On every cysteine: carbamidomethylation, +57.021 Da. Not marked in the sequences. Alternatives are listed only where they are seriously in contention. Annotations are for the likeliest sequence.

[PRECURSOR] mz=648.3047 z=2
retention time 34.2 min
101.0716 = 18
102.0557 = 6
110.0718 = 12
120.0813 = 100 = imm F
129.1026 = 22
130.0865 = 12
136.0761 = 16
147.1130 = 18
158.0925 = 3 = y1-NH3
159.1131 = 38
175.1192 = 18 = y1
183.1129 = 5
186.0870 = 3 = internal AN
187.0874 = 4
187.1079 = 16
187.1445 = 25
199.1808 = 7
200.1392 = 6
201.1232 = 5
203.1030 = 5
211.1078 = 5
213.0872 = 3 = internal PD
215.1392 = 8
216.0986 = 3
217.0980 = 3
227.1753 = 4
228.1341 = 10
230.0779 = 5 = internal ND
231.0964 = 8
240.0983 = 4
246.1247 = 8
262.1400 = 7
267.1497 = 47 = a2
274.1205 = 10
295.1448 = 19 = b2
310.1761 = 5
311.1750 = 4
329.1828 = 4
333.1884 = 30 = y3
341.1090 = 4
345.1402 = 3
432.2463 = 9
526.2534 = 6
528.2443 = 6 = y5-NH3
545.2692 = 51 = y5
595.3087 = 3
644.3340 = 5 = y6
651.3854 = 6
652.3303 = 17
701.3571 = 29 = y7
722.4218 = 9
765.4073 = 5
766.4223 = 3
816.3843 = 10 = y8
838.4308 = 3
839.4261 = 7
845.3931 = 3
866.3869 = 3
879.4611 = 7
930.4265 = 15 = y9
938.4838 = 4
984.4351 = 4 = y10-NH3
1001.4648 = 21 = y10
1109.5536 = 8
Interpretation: FFANDGVPDTGR (99%)
Mods: none
Elemental formula: C57H82N16O19
Monoisotopic mass: 1294.5942 Da
Precursor mass error: +0.5 ppm
Cleavages seen: 8 of 11
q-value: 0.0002
Stretches of unproven order: P8-D9, T10-G11

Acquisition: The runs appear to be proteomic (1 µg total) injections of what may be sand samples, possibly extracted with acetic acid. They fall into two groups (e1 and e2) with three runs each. Proteolysis: trypsin. The method of fragmentation was HCD.